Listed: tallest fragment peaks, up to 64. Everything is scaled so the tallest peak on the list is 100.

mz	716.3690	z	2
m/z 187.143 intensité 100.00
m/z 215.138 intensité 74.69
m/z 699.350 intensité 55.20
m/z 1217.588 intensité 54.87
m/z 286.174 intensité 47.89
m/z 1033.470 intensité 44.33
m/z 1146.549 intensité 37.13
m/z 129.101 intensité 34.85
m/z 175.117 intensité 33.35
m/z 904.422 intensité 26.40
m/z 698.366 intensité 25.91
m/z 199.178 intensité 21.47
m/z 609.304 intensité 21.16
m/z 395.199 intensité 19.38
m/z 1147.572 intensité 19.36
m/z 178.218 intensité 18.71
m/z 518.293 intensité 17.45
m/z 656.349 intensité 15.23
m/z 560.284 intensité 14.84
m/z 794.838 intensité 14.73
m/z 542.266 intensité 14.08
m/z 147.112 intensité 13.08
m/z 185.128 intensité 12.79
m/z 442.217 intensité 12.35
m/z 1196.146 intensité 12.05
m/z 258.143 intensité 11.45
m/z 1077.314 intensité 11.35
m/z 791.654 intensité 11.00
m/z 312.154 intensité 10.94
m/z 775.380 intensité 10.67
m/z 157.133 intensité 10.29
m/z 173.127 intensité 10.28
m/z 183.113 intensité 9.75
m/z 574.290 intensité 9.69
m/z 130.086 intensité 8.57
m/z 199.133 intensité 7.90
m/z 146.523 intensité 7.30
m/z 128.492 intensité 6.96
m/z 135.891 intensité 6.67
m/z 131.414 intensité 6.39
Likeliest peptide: TLALEEEQKQDK, 0.99
Modifications: none | Calculated mass: 1430.7253 Da | Explained intensity: 57% | Backbone bonds with an ion: 7 of 11 | Protein match: Protein-cysteine N-palmitoyltransferase HHAT-like protein (HHATL, Q9HCP6) | Organism: Homo sapiens | Neutral mass: 1430.723 Da
Identified fragments: y1-H2O (129.10) | y1-NH3 (130.09) | y1 (147.11) | int. LA-CO (157.13) | int. LA (185.13) | a2 (187.14) | b2 (215.14) | b3 (286.17) | y4 (518.29) | y10 2+ (609.30) | y6 (775.38) | y7 (904.42) | y8 (1033.47) | y9 (1146.55) | y10 (1217.59)

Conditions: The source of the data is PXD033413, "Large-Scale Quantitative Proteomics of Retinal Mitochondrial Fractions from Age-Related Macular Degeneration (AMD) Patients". This sample is of Homo sapiens origin. Sample conditions: material: retinal pigment epithelium, organelle-enriched fraction; clinical group: early AMD (Minnesota Grading System stage 2). Protein digestion was performed with trypsin. Recorded on Orbitrap Fusion Lumos.